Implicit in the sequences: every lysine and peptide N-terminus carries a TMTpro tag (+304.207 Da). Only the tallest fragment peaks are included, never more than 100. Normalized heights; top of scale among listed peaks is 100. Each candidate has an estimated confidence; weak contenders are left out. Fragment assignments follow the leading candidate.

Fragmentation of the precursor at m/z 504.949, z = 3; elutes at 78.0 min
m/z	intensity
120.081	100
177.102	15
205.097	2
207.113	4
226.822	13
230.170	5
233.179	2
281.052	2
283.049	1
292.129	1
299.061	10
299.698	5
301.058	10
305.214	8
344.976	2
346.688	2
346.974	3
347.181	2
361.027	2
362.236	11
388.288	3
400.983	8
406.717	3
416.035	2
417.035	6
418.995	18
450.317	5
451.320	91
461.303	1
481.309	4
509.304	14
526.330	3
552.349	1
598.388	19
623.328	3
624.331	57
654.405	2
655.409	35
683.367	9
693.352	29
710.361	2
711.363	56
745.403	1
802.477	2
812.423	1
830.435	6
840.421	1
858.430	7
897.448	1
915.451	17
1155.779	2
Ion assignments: 451.320 [y1+]; 598.388 [y2+]; 299.698 [y2++]; 655.409 [y3+]; 802.477 [y4+]; 362.236 [b1+]; 509.304 [b2+]; 624.331 [b3+]; 711.363 [b4+]; 858.430 [b5+]; 915.451 [b6+]; 693.352 [b4-H2O+]; 840.421 [b5-H2O+]; 897.448 [b6-H2O+]; 481.309 [a2+]; 683.367 [a4+]; 830.435 [a5+]; 177.102 [internal FG-CO]; 205.097 [internal FG]; 292.129 [internal SFG]; 120.081 [Imm-F]; 305.214 [tag ion]
Candidates:
- GFDSFGFK (99%)
PTMs: only the fixed ones; Theoretical neutral mass: 1511.8270 Da; Cleavages seen: 7 of 7; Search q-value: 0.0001; Source protein: Alginate export domain-containing protein (Bd3348, Q6MI29)

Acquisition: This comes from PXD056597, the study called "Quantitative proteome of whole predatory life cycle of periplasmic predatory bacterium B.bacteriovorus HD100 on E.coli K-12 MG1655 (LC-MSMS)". The sample material stems from Bdellovibrio bacteriovorus HD100. Recorded for this sample: strain: HD100 and K-12 MG1655; material: cell pellet; genotype: wild type; medium: Ca/HEPES buffer. The protein sample was treated with trypsin for digestion. MS/MS acquired on Orbitrap Fusion Lumos.